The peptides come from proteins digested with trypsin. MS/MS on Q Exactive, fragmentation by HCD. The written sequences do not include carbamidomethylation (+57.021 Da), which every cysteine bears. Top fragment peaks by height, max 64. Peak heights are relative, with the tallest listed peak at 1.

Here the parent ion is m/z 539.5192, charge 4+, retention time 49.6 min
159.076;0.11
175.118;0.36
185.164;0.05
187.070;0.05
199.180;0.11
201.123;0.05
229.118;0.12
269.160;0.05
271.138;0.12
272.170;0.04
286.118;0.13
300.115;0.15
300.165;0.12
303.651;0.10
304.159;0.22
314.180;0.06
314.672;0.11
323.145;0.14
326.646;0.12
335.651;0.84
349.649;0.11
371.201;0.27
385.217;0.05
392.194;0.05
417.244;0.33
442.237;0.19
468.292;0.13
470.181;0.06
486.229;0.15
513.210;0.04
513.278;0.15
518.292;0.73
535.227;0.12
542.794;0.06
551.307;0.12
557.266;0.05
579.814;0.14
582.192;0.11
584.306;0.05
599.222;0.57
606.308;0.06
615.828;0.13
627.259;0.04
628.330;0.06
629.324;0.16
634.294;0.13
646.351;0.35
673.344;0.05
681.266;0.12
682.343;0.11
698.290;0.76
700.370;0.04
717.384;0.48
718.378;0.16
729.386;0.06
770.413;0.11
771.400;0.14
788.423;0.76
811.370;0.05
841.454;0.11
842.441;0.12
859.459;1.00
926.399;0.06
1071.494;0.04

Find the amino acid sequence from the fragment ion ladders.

Precursor: m/z 539.5192; charge: 4+; neutral mass: 2154.048 Da.

Take water plus a proton (19.018) as the start and read the y series from the C-terminus:
y1 175.118: +156.100 = R
y2 304.159: +129.041 = E
y3 417.244: +113.085 = L/I
y4 518.292: +101.048 = T
y5 646.351: +128.059 = Q
y6 717.384: +71.033 = A
y7 788.423: +71.039 = A
y8 859.459: +71.036 = A
End of the y ladder to MH+: 1295.60 = an open gap

The b series is read from the N-terminus and starts from a proton (1.007):
b? 323.145: +322.138 = an open gap
b? 470.181: +147.036 = M(+15.99)
b? 599.222: +129.041 = E
b? 698.290: +99.068 = V
b? 811.370: +113.080 = L/I
b? 926.399: +115.029 = D

The complement of y 859.459 lies 370.20 from b 926.399: an open gap

From these steps alone: [322.138 Da]M(ox)EVLD[370.20 Da]AAAQTLER. L is written for L/I.

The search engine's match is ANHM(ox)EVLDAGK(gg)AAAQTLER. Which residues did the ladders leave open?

322.138 Da is ANH, whose residues add up to 322.139.
370.20 Da is AGK(gg), whose residues add up to 370.196.
Whole peptide: calculated 2154.049 Da, measured 2154.048.

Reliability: firm, 99%
Explained peaks: 159.076 = internal-DA-28 | 175.118 = y1 | 187.070 = internal-DA | 201.123 = internal-EV-28 | 229.118 = internal-EV | 271.138 = internal-AAQ | 272.170 = internal-GK(gg)-28 | 300.115 = b5^2+ | 300.165 = internal-GK(gg) | 304.159 = y2 | 314.180 = internal-K(gg)A | 314.672 = y5-18^2+ | 323.145 = b3 | 349.649 = b6^2+ | 371.201 = internal-AGK(gg) | 385.217 = internal-K(gg)AA | 417.244 = y3 | 442.237 = internal-AGK(gg)A | 470.181 = b4 | 486.229 = internal-DAGK(gg) | 513.210 = internal-HM(ox)EV | 518.292 = y4 | 535.227 = b5-64 | 542.794 = y9-17^2+ | 551.307 = y9^2+ | 579.814 = y10^2+ | 582.192 = b5-17 | 599.222 = b5 | 629.324 = y5-17 | 634.294 = b6-64 | 646.351 = y5 | 681.266 = b6-17 | 698.290 = b6 | 717.384 = y6 | 729.386 = y13^2+ | 770.413 = y7-18 | 771.400 = y7-17 | 788.423 = y7 | 811.370 = b7 | 841.454 = y8-18 | 842.441 = y8-17 | 859.459 = y8 | 926.399 = b8